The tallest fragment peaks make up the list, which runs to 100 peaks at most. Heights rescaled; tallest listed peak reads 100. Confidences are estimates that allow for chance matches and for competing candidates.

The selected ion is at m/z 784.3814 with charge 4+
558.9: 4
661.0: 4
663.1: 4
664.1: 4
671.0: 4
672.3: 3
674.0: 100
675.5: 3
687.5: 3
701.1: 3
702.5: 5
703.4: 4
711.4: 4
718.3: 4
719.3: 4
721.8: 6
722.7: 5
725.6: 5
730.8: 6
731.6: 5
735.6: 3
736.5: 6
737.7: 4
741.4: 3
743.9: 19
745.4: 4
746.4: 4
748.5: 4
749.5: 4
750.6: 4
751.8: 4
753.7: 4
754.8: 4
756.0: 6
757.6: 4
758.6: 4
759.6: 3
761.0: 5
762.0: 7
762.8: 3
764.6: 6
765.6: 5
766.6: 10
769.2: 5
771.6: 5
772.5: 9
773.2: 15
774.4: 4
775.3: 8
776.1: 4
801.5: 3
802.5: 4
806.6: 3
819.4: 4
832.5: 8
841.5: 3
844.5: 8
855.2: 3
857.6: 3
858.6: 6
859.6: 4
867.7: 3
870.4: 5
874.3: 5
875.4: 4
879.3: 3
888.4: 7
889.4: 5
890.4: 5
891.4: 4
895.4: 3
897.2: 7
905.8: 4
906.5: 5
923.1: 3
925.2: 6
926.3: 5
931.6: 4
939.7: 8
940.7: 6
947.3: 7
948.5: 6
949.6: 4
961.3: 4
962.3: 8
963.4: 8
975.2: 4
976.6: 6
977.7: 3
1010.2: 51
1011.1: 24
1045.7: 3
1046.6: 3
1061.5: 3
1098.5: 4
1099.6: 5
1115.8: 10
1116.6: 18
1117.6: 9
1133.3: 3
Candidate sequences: {"VLDNYLTSPLPEEVDETSAEDEGISQRK": "90%"}
Mods: none; Precursor mass error: +0.8 ppm; Cleavages seen: 6 of 27; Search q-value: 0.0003; From protein: Chloride intracellular channel protein 1 (Clic1, Q9Z1Q5); Protein positions: 139-166; Order not shown by the fragments: V1-Y5, P9-L10, P11-A19, E20-K28
Peak annotations:
ion	m/z
y18 3+	674.0
b6	718.3
y20 3+	743.9
b7	819.4
y23 3+	844.5
b8	906.5
y18 2+	1010.2
y9	1061.5
b10	1116.6
b10 isotope	1117.6

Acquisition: Biological source: Mus musculus. Conditions of this sample: material: pulmonary artery smooth muscle cells; treatment: hypoxia. Enzyme: trypsin. Spectra were acquired on Orbitrap Fusion ETD. MS2 resolution: low (0.5 m/z tolerance).